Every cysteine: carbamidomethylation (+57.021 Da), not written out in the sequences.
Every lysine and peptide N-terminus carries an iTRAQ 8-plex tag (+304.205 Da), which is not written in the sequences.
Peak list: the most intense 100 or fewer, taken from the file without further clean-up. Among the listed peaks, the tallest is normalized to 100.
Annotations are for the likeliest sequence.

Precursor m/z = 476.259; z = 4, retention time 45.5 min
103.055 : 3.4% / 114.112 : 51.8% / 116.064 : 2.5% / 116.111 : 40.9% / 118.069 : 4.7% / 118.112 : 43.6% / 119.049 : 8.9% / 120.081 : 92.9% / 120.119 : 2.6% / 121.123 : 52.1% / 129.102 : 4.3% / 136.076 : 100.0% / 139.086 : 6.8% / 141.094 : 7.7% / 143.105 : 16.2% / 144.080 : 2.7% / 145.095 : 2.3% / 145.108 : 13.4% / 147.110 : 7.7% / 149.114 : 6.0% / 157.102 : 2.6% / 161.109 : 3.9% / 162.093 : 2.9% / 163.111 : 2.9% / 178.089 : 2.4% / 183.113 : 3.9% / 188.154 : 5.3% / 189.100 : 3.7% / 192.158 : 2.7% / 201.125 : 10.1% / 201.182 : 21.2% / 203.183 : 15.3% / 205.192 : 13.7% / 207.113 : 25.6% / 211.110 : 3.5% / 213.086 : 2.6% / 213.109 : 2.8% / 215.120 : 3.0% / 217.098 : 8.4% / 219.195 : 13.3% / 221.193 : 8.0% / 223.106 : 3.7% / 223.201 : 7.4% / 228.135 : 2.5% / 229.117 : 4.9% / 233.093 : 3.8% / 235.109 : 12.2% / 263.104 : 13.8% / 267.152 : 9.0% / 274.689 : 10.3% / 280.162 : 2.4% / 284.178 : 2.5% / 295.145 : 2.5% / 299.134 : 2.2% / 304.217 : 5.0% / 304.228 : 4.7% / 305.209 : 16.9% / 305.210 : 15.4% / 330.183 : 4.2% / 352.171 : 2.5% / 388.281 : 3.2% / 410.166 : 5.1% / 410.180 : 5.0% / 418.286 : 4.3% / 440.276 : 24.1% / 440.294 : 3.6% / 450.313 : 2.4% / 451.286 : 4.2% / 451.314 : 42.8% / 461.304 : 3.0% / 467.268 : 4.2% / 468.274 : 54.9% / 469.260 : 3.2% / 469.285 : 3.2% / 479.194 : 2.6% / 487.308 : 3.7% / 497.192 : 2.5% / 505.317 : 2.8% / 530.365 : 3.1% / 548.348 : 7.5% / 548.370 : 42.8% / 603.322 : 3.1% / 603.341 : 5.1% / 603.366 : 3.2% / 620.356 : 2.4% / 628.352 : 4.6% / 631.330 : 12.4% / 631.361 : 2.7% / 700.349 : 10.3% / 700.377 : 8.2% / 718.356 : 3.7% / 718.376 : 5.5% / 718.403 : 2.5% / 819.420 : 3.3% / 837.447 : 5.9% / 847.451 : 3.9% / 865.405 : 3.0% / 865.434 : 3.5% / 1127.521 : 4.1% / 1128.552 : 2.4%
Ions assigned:
451.314: y1
548.370: y2
274.689: y2^2+
468.274: b1
631.330: b2
718.376: b3
865.434: b4
1127.521: b6
700.349: b3-18
440.276: a1
603.341: a2
410.166: int(FFD)
136.076: immonium Y
305.210: whole tag
114.112: tag reporter
116.111: tag reporter
118.112: tag reporter
120.119: tag reporter
121.123: tag reporter
Interpretation: YYSFFDLNPK
Posterior probability: 99%
PTMs: only the fixed ones
Calculated mass: 1901.0185 Da
Matched intensity: 49%
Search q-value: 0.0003
Stretches of unproven order: F5-D6, L7-N8

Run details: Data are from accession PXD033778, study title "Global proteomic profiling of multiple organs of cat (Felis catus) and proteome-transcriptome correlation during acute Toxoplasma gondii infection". organism=Felis catus. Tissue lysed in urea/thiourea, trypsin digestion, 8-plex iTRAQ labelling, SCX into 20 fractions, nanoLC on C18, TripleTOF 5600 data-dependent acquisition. Experimental condition: time: 7 days post-infection. Protease for the digest: trypsin. Instrument = TripleTOF 5600.